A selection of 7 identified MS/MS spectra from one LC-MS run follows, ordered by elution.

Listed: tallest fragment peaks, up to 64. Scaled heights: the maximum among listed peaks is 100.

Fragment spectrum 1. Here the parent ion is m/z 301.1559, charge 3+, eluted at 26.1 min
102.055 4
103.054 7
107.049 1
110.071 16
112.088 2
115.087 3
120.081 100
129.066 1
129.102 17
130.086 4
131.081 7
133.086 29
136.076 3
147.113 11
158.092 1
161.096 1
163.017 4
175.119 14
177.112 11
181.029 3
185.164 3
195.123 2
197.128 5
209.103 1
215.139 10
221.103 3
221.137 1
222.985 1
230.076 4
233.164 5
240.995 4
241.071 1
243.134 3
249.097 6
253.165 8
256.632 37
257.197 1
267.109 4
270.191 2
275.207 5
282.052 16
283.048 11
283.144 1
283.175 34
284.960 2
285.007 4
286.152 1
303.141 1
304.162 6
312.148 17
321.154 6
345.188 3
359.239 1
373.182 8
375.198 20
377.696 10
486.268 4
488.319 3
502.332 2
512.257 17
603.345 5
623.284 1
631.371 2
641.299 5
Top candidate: FLEHAER - very high, 99%
Interpreted peaks: 102.055 is imm E; 110.071 is imm H; 112.088 is imm R-NH3; 120.081 is imm F; 158.092 is y1-NH3; 175.119 is y1; 209.103 is int HA; 215.139 is int LE-CO; 233.164 is a2; 243.134 is int LE; 249.097 is int EH-H2O; 256.632 is y4^2; 267.109 is int EH; 286.152 is y2-H2O; 304.162 is y2; 312.148 is y5-H2O^2; 321.154 is y5^2; 375.198 is y3; 377.696 is y6^2; 512.257 is y4; 623.284 is y5-H2O; 641.299 is y5

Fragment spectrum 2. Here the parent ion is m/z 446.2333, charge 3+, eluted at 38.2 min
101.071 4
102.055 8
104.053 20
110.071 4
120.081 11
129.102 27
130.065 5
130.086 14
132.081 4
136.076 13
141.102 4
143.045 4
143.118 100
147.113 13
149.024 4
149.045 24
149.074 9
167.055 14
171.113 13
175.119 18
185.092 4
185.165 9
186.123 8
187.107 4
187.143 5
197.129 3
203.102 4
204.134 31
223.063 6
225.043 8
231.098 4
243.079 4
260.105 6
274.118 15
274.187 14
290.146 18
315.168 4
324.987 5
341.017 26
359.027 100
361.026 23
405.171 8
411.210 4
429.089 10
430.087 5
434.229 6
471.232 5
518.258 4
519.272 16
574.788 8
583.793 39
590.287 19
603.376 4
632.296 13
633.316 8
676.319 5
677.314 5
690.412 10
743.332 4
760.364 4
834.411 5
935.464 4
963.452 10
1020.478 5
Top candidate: GIEANRVYTEGK - high, 90%
Interpreted peaks: 102.055 is imm E; 129.102 is y1-H2O; 130.086 is y1-NH3; 136.076 is imm Y; 143.118 is a2; 147.113 is y1; 171.113 is b2; 186.123 is y2-H2O; 187.107 is y2-NH3; 204.134 is y2; 315.168 is y3-H2O; 434.229 is y4; 471.232 is int EANR; 519.272 is y9^2; 574.788 is y10-H2O^2; 583.793 is y10^2

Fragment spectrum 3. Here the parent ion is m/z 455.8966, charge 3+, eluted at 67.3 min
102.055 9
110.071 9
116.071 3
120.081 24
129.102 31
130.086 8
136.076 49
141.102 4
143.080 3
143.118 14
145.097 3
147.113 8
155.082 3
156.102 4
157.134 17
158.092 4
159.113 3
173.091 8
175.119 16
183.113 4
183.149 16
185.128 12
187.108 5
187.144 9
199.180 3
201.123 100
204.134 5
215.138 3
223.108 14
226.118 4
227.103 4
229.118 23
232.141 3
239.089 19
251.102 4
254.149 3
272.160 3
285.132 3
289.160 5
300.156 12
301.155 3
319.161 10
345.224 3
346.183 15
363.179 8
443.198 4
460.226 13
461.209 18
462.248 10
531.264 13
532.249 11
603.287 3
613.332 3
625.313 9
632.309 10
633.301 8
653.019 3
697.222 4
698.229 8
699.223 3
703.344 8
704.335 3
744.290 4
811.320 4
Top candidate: DIALSYATANGGGR - very high, 99%
Interpreted peaks: 136.076 is imm Y; 145.097 is int AT-CO; 155.082 is int AT-H2O; 157.134 is int IA-CO; 158.092 is y1-NH3; 173.091 is int AT; 175.119 is y1; 185.128 is int IA; 201.123 is a2; 223.108 is int SY-CO; 229.118 is b2; 232.141 is y2; 251.102 is int SY; 272.160 is a3; 289.160 is y3; 300.156 is b3; 346.183 is y4; 443.198 is y5-NH3; 460.226 is y5; 531.264 is y6; 632.309 is y7; 703.344 is y8

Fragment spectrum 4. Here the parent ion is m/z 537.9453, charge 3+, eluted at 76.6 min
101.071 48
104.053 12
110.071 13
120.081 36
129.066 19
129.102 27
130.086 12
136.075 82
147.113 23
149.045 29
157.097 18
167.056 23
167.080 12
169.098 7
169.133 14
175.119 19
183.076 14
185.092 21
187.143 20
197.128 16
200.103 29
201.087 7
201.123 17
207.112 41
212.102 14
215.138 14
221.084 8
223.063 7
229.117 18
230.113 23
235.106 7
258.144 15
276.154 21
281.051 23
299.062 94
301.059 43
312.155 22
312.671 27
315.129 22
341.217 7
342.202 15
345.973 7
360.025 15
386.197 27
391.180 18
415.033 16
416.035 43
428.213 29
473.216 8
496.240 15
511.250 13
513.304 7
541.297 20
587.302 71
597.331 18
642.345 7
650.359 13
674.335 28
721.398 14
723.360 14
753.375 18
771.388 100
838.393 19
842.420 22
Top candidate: AQDLLTQAPSPVDEK - very high, 99%
Interpreted peaks: 101.071 is imm Q; 129.102 is y1-H2O; 130.086 is y1-NH3; 147.113 is y1; 183.076 is b2-NH3; 200.103 is b2; 258.144 is y2-H2O; 276.154 is y2; 312.155 is int PVD; 315.129 is b3; 342.202 is int DLL; 386.197 is y7^2; 391.180 is y3; 428.213 is b4; 496.240 is int PSPVD; 513.304 is a5; 541.297 is b5; 587.302 is y5; 642.345 is b6; 674.335 is y6; 753.375 is b7-NH3; 771.388 is y7; 842.420 is y8

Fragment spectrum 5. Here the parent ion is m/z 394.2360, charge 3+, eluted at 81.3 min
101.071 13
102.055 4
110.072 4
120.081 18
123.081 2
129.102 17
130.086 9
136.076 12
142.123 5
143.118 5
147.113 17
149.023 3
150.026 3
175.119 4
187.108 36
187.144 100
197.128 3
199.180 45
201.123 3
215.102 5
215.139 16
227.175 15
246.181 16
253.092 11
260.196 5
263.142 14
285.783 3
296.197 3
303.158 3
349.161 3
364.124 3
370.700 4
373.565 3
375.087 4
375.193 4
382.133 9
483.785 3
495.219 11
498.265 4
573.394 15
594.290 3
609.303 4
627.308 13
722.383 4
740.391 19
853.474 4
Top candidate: TILLIEHDVK - very high, 99%
Interpreted peaks: 102.055 is imm E; 110.072 is imm H; 129.102 is y1-H2O; 130.086 is y1-NH3; 147.113 is y1; 187.108 is int DV-CO; 187.144 is a2; 197.128 is b2-H2O; 199.180 is int IL-CO; 215.102 is int DV; 215.139 is b2; 227.175 is int IL; 246.181 is y2; 253.092 is int HD; 364.124 is int EHD-H2O; 370.700 is y6^2; 382.133 is int EHD; 483.785 is y8^2; 495.219 is int IEHD; 498.265 is y4; 609.303 is y5-H2O; 627.308 is y5; 722.383 is y6-H2O; 740.391 is y6; 853.474 is y7

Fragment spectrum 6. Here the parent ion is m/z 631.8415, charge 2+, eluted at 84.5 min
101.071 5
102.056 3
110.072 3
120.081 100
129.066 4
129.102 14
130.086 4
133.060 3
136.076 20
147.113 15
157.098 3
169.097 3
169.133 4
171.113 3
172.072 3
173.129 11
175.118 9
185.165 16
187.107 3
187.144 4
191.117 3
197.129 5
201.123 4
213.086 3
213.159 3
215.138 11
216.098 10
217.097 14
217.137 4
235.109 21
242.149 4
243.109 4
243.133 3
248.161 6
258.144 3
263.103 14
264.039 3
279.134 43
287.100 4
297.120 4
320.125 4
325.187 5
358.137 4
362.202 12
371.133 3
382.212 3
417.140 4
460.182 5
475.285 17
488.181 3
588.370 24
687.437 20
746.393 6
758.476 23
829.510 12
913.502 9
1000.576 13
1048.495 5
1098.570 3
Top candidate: FDGNAAVLLNTK - very high, 99%
Interpreted peaks: 120.081 is imm F; 129.102 is y1-H2O; 130.086 is y1-NH3; 147.113 is y1; 171.113 is int AV; 172.072 is int GN; 185.165 is int VL-CO; 213.159 is int VL; 216.098 is int NT; 235.109 is a2; 242.149 is int AAV; 243.109 is int GNA; 248.161 is y2; 263.103 is b2; 287.100 is int DGN; 320.125 is b3; 358.137 is int DGNA; 362.202 is y3; 417.140 is b4-NH3; 475.285 is y4; 488.181 is b5-NH3; 588.370 is y5; 687.437 is y6; 758.476 is y7; 829.510 is y8; 1000.576 is y10; 1098.570 is b11-H2O

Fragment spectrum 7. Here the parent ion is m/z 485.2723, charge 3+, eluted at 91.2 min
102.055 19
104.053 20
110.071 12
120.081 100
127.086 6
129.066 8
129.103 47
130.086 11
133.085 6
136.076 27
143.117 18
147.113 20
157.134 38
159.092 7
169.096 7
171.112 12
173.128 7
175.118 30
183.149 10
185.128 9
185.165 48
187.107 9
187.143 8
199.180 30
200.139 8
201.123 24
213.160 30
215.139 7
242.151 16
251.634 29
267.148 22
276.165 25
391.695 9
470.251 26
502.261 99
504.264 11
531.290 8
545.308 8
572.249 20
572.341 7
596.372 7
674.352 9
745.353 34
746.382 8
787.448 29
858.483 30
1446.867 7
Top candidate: VIIVGNLGADPETR - high, 90%
Interpreted peaks: 102.055 is imm E; 175.118 is y1; 185.165 is a2; 213.160 is b2; 242.151 is int LGA; 251.634 is y4^2; 276.165 is y2; 502.261 is y4; 596.372 is b6; 745.353 is y7

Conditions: Peptides were produced with trypsin as the protease. The mass spectrometer used was Q Exactive HF, with HCD as the fragmentation method.